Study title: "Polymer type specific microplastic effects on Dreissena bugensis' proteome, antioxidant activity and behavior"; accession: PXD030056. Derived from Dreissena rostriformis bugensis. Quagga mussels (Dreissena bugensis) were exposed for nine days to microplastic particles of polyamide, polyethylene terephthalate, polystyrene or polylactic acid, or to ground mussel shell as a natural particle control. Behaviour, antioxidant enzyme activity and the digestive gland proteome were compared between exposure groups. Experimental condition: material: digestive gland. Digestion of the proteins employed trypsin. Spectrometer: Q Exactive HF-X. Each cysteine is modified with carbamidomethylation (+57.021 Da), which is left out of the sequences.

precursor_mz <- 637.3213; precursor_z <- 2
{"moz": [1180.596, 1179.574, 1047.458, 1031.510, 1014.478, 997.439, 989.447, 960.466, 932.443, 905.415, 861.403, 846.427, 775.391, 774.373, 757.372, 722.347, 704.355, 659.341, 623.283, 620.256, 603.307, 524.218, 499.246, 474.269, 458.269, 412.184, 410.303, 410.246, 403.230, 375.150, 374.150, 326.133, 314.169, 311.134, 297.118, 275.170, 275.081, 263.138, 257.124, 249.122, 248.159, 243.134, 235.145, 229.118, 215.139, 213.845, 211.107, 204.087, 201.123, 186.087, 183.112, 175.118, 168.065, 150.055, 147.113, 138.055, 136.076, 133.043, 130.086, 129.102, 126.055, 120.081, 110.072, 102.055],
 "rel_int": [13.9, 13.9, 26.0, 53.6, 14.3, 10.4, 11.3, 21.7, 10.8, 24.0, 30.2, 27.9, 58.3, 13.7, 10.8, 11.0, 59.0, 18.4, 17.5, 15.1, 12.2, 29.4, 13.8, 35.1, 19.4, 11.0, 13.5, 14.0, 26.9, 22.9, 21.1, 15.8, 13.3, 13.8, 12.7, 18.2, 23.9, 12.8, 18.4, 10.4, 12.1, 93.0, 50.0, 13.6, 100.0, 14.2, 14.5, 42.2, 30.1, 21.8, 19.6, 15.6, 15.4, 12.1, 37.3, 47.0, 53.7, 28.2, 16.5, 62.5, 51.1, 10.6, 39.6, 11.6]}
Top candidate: IEANAATEAGAQK
Confidence in the match: 99%
Mass error: -2.3 ppm
Share of listed intensity explained: 43%
Bonds covered: 10 of 12
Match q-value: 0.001
From protein: Uncharacterized protein (DPMN_173825, A0A9D4E5V6)
Location: 60-72
Termini: one end was not made by the enzyme
Identified fragments: {"a2": 215.139, "b2": 243.134, "y1-H2O": 129.102, "y7": 704.355, "y8": 775.391, "y11": 1031.510, "y1": 147.113, "y5": 474.269, "y9": 846.427, "y4": 403.230, "y10": 960.466, "int(ANA)": 257.124, "y2": 275.170, "y1-NH3": 130.086, "y11-NH3": 1014.478, "b5": 499.246, "b3": 314.169, "y6": 603.307, "E immonium": 102.055, "y8-H2O": 757.372}